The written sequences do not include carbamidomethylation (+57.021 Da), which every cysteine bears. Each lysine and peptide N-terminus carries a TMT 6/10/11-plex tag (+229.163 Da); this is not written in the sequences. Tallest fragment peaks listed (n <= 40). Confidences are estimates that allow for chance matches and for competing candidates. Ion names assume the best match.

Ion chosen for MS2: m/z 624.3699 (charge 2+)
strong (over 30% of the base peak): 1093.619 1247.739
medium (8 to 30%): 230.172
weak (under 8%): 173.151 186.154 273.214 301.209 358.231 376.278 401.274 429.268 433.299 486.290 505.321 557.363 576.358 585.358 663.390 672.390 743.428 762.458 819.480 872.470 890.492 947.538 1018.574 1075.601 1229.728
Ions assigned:
mz,ion
376.278,y1 +K
505.321,y2 +E
576.358,y3 +A
663.390,y4 +S
762.458,y5 +V
819.480,y6 +G
947.538,y8 +GA
301.209,b1 +A
358.231,b2 +G
429.268,b3 +A
486.290,b4 +G
585.358,b5 +V
672.390,b6 +S
743.428,b7 +A
872.470,b8 +E
273.214,a1
401.274,a3
557.363,a5
1247.739,precursor
230.172,cleaved tag
Match: AGAGVSAEK [very strong, 99%]
Modified residues: only the fixed ones
Formula: C48[13C]8H96N12[15N]2O17
Precursor error: -2.8 ppm
Cleavages seen: 8 of 8
Protein's organism: Cupriavidus necator
Precursor neutral mass: 1246.725 Da
Stretches of unproven order: none

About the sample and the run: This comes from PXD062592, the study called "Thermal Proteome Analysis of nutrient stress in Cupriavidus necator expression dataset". Material from Cupriavidus necator H16 was analysed. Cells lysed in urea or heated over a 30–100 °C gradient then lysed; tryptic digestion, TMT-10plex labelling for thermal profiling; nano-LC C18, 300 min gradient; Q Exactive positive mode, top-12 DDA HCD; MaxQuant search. Sample details: strain: H16; material: cells. The peptides come from proteins digested with trypsin. MS used: Q Exactive. Peaks come from MaxQuant's processed lists, in which most multiply charged fragments are given as 1+.